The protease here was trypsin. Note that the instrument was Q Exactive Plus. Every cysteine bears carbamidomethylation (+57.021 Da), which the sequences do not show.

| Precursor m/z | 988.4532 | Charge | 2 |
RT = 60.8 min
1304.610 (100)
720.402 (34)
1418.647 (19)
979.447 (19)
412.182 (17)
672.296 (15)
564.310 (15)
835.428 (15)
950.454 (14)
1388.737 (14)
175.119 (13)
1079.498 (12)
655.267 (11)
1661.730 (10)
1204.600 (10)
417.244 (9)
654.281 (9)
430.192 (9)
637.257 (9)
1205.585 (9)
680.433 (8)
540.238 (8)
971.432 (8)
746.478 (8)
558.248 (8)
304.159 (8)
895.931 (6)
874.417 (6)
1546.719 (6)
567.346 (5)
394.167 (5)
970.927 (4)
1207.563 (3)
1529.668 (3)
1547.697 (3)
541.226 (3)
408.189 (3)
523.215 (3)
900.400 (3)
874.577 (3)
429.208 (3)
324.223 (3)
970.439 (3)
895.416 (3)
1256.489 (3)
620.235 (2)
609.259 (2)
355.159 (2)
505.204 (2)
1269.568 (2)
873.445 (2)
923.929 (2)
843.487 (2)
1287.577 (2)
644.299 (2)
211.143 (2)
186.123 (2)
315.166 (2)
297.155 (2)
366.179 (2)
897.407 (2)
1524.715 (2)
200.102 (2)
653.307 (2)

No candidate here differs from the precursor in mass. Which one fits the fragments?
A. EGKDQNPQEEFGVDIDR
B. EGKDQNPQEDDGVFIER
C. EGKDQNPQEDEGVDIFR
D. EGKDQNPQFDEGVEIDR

B (EGKDQNPQEDDGVFIER). For the b and y ions, the match counts are 15 for A, 21 for B, 16 for C and 14 for D.

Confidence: 0.99
Annotated peaks: y11 = 1304.610, y6 = 720.402, y12 = 1418.647, p-H2O^2 = 979.447, b4-H2O = 412.182, b6 = 672.296, y4 = 564.310, y7 = 835.428, y8 = 950.454, y1 = 175.119, y9 = 1079.498, b6-NH3 = 655.267, y14 = 1661.730, y3 = 417.244, b6-H2O = 654.281, b4 = 430.192, b5-H2O = 540.238, b5 = 558.248, y2 = 304.159, y13 = 1546.719, y10 = 1207.563, y13-NH3 = 1529.668, b5-NH3 = 541.226, internal GKDQ = 429.208, y15^2 = 895.416, b11 = 1256.489, b11-NH3^2 = 620.235, internal PQE = 355.159, y16^2 = 923.929, y11-NH3 = 1287.577, y11-NH3^2 = 644.299, internal GK = 186.123, b3 = 315.166, b3-H2O = 297.155, b8 = 897.407